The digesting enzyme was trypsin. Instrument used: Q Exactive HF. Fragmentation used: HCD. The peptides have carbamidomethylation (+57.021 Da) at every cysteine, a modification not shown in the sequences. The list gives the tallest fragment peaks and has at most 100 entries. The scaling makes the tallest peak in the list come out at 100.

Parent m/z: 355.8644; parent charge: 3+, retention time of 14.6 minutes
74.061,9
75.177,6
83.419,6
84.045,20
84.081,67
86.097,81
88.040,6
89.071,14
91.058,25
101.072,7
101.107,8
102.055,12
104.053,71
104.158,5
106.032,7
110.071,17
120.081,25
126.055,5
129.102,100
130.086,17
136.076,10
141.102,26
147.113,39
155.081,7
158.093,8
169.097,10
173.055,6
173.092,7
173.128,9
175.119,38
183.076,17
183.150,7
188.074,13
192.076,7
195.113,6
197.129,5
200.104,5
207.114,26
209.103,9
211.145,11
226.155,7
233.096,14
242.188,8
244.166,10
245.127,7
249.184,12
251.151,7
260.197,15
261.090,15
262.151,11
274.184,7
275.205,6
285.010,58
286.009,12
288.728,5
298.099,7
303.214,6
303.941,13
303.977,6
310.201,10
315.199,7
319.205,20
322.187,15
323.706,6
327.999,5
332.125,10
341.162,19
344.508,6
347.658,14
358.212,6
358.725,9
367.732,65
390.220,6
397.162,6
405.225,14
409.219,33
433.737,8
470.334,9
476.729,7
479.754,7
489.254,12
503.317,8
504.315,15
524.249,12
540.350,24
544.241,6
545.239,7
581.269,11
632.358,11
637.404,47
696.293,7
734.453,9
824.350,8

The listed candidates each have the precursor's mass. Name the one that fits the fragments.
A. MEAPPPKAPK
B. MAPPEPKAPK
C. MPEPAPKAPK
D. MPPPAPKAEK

(A)

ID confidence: 99%
Interpreted peaks:
74.061: y1²⁺
84.045: Imm-E-H2O
84.081: Imm-K-NH3
101.107: Imm-K
102.055: Imm-E
104.053: Imm-M
129.102: y1-H2O
130.086: y1-NH3
147.113: y1
226.155: y2-H2O
233.096: a2
244.166: y2
261.090: b2
315.199: y3
319.205: y6²⁺
332.125: b3
367.732: y7²⁺
540.350: y5
637.404: y6
734.453: y7
Probable second peptide in the scan: LKQDGDSFR [z=3] - y1 175.119, b2 242.188, y2 322.187, y3 409.219, y4 524.249, y5 581.269, y6 696.293, y7 824.350